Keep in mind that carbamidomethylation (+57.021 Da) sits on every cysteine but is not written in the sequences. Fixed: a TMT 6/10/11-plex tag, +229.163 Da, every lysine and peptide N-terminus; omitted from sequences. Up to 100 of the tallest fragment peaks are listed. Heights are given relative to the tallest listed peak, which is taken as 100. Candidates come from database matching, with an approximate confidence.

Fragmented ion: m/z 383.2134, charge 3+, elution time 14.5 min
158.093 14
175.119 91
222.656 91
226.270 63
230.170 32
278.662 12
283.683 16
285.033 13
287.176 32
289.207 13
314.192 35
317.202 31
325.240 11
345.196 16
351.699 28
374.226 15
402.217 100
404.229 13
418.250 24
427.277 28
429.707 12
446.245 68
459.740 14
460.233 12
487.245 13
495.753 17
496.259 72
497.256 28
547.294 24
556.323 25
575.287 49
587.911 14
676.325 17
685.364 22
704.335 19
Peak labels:
mz,ion
175.119,y1
222.656,y3 2+
287.176,y4 2+
351.699,y5 2+
317.202,b1
446.245,b2
575.287,b3
704.335,b4
158.093,y1-NH3
314.192,y2-NH3
427.277,y3-NH3
556.323,y4-NH3
278.662,y4-NH3 2+
685.364,y5-NH3
289.207,a1
418.250,a2
547.294,a3
230.170,tag ion
Ranked matches: {"SEEELRR": "90%"}
PTMs: only the fixed ones
Formula: C44[13C]4H83N14[15N]O17
Monoisotopic mass: 1146.6196 Da
Mass error: -1.1 ppm
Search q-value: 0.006
Precursor neutral mass: 1146.618 Da

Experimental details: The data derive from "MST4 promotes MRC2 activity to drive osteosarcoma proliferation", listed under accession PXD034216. Sample: Homo sapiens. Experimental condition: strain: SaOS-2; material: osteosarcoma cells; tmt mix: MST4 overexpression and empty vector control, three replicates each. The peptides come from proteins digested with trypsin. The spectra come from Orbitrap Fusion, and fragmentation was by HCD.